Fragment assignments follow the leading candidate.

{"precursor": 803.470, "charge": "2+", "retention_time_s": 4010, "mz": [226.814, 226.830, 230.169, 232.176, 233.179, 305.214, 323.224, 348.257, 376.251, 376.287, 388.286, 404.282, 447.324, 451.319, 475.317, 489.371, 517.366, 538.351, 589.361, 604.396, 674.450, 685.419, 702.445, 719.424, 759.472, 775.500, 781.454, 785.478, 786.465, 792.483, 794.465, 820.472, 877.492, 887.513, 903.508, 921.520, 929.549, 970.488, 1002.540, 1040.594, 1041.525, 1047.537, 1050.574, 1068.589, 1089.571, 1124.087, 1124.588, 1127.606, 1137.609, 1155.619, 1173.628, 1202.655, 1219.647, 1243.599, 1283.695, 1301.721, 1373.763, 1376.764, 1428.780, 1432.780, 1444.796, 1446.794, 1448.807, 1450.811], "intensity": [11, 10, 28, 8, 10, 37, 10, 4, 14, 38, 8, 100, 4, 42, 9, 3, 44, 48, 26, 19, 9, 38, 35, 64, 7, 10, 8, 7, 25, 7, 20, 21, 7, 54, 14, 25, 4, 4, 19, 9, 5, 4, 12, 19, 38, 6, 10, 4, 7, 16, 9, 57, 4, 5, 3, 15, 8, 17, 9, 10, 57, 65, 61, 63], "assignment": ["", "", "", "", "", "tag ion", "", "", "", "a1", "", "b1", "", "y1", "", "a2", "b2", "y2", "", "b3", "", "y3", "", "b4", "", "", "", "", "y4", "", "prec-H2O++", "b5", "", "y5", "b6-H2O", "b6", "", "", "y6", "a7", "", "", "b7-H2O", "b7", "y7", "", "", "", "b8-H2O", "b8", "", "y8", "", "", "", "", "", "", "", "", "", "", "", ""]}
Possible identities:
* [TMTpro]-VLSDTTFSK[TMTpro] (0.99)
Formula: C60[13C]14H122N12[15N]4O22 | Theoretical neutral mass: 1604.9271 Da | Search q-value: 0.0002 | From protein: Glutamine transport system substrate-binding protein (glnH, Q6MPM3) | Protein's organism: Bdellovibrio bacteriovorus | Observed mass: 1604.925 Da | Residues whose order the peaks leave open: none

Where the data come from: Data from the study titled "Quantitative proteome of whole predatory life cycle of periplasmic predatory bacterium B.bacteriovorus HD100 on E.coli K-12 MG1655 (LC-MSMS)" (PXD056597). Organism(s): Bdellovibrio bacteriovorus HD100. Conditions of this sample: strain: HD100 and K-12 MG1655; material: cell pellet; genotype: wild type; medium: Ca/HEPES buffer. Enzyme: trypsin. Instrument = Orbitrap Fusion Lumos.